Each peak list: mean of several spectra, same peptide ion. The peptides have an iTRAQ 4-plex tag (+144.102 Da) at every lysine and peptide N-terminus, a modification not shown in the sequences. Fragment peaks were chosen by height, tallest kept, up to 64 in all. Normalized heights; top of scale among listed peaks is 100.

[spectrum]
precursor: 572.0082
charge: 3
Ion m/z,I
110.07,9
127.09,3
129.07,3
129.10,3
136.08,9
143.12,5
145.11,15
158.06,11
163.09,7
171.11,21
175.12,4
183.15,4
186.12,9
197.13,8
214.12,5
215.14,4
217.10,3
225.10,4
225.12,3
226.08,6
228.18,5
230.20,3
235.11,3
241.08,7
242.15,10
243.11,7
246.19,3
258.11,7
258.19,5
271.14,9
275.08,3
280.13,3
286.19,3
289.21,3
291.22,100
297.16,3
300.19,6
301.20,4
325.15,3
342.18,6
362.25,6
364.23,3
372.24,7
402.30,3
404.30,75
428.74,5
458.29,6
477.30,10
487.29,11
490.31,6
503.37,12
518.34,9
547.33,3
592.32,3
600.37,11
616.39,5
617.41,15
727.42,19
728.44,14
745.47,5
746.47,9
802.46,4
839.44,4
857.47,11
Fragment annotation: 291.22 is y1 +K; 404.30 is y2 +I; 503.37 is y3 +V; 617.41 is y4 +N; 745.47 is y5 +Q; 258.19 is b1 +I; 372.24 is b2 +N; 727.42 is b5 +NLQ; 728.44 is y5-NH3; 839.44 is b6-NH3; 230.20 is a1; 458.29 is a3; 186.12 is int NV-CO; 214.12 is int NV; 242.15 is int LQ; 243.11 is int QN; 258.11 is int QE; 342.18 is int NNL; 145.11 is cleaved tag
What it could be:
* INNLQEIQNVIK: secure
Mods: only the fixed ones; Elemental formula: C70[13C]6H132N20[15N]2O22; Monoisotopic mass: 1713.0029 Da; Intensity explained: 55%; Residues the ladder does not order: N3-Q5, E6-I7

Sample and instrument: The sample was obtained from Plasmodium falciparum. Fragmentation technique: HCD.